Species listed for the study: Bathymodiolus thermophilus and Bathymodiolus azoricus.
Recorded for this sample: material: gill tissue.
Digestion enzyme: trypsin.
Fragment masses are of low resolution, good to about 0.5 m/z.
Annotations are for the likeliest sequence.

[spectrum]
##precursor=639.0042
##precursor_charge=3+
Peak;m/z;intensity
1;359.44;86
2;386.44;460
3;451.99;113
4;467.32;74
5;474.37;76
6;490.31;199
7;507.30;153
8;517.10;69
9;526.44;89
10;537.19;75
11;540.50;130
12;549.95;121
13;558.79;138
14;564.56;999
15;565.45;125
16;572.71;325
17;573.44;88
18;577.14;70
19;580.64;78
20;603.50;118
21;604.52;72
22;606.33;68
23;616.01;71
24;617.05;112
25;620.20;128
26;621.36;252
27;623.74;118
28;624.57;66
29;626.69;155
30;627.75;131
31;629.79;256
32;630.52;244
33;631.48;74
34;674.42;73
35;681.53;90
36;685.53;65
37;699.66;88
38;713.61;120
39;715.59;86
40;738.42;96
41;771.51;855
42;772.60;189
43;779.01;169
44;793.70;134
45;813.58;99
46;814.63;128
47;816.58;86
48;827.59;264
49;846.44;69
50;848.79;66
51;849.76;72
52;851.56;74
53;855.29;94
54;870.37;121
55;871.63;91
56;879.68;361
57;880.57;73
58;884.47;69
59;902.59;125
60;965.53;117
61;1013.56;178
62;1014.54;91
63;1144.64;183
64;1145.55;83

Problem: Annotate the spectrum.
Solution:
y7	771.51
y7^2	386.44
b10^2	572.71
b11^2	621.36
y4	490.31
y7 iso1	772.60
b10	1144.64
b9	1013.56
b14^2	779.01
b9^2 or y9-18^2	507.30
b15^2	814.63
y8	902.59
b13^2	713.61
y5	603.50
y8^2	451.99
b7	813.58
b9 iso1	1014.54
b10 iso1	1145.55
y6	674.42
b8	884.47

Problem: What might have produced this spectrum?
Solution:
1. KEIELAEAEMPALMALR | firm

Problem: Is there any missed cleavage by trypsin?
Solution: missed=1; after K1.